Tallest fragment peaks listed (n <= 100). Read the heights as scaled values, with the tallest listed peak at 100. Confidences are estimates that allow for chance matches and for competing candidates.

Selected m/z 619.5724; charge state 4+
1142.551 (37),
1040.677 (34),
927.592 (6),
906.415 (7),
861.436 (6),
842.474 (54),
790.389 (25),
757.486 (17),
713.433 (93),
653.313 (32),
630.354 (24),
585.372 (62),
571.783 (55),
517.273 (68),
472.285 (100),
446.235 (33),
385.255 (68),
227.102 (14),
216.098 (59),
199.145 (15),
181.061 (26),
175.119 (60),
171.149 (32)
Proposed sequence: SQPEFTRPVWEYLEGALSPLR
Confidence in the match: strong, 90%
Modified residues: none; Molecular formula: C114H171N29O33; Mass error: +0.4 ppm; Matched intensity: 55%; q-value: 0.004; Species: Pseudomonas putida; Measured neutral mass: 2474.260 Da; Order not fixed by the main ion series: S1-Q2, P3-L13, G15-A16, P19-L20
Labelled peaks: 472.285 -> y4, 713.433 -> y7, 385.255 -> y3, 585.372 -> y5, 175.119 -> y1, 216.098 -> b2, 842.474 -> y8, 227.102 -> int(PE)

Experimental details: Biological source: Pseudomonas putida KT2440. Recorded for this sample: strain: PaW85 (KT2440 isogenic); material: whole cells; genotype: truA deletion; medium: M9 glucose + casamino acids; time: mid-log phase. Proteolytic enzyme: trypsin. The instrument used was LTQ Orbitrap XL.